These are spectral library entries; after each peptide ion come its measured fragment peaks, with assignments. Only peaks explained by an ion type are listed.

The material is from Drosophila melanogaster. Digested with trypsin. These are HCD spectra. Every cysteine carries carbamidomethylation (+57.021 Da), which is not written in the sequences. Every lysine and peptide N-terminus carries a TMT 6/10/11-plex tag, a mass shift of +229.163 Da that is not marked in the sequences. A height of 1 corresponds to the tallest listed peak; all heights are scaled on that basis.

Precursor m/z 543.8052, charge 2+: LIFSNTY
120.081 = 0.66 <immonium F>
136.076 = 0.35 <immonium Y>
182.081 = 0.24 <y1+>
230.170 = 0.73 <tag ion>
283.129 = 0.04 <y2+>
315.259 = 0.35 <a1+>
343.254 = 1.00 <b1+>
428.343 = 0.15 <a2+>
456.338 = 0.87 <b2+>
575.414 = 0.05 <a3+>
603.408 = 0.30 <b3+>
662.444 = 0.06 <a4+>
672.429 = 0.11 <b4-H2O+>
690.440 = 0.11 <b4+>
786.471 = 0.03 <b5-H2O+>
804.485 = 0.07 <b5+>
Certainty: 98%

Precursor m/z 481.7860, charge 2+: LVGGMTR
112.087 = 0.19 <immonium R-NH3>
158.093 = 0.38 <y1-NH3+>
175.119 = 1.00 <y1+>
214.119 = 0.09 <internal VGG>
230.170 = 0.98 <tag ion>
259.141 = 0.31 <y2-NH3+>
276.167 = 0.07 <y2+>
315.260 = 0.24 <a1+>
343.255 = 0.43 <b1+>
347.140 = 0.07 <internal GGMT>
390.182 = 0.07 <y3-NH3+>
414.329 = 0.05 <a2+>
442.324 = 0.18 <b2+>
464.229 = 0.05 <y4+>
472.783 = 0.05 <prec-H2O++>
499.346 = 0.19 <b3+>
504.225 = 0.11 <y5-NH3+>
521.251 = 0.21 <y5+>
528.373 = 0.07 <a4+>
556.367 = 0.79 <b4+>
603.287 = 0.05 <y6-NH3+>
620.320 = 0.35 <y6+>
659.413 = 0.27 <a5+>
687.408 = 0.31 <b5+>
Certainty: 99%

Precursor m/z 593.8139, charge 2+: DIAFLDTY
120.081 = 0.73 <immonium F>
136.076 = 0.53 <immonium Y>
182.081 = 0.30 <y1+>
189.087 = 0.09 <internal DT-CO>
217.082 = 0.06 <internal DT>
219.113 = 0.03 <internal AF>
229.118 = 0.04 <internal LD>
230.170 = 0.28 <tag ion>
283.128 = 0.06 <y2+>
345.197 = 0.73 <b1+>
430.286 = 0.24 <a2+>
458.281 = 0.58 <b2+>
501.324 = 0.12 <a3+>
529.318 = 1.00 <b3+>
648.392 = 0.31 <a4+>
676.387 = 0.33 <b4+>
Certainty: 95%

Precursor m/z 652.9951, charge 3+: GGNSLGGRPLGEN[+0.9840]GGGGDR
112.087 = 0.23 <immonium R-NH3>
115.050 = 0.09 <internal GG>
158.093 = 0.24 <y1-NH3+>
175.119 = 1.00 <y1+>
230.171 = 0.80 <tag ion>
458.258 = 0.14 <b3+>
464.763 = 0.27 <b8++>
517.294 = 0.10 <a4+>
518.233 = 0.86 <y6+>
545.290 = 0.38 <b4+>
630.380 = 0.13 <a5+>
633.260 = 0.18 <y7+>
658.374 = 0.21 <b5+>
662.864 = 0.09 <b12++>
715.395 = 0.13 <b6+>
720.377 = 0.41 <b13++>
772.418 = 0.13 <b7+>
819.325 = 0.34 <y9+>
891.933 = 0.23 <b18++>
911.492 = 0.25 <b8-NH3+>
932.408 = 0.16 <y10+>
1011.453 = 0.07 <y11-H2O+>
1029.463 = 0.66 <y11+>
1282.590 = 0.17 <y14-NH3+>
Certainty: 99%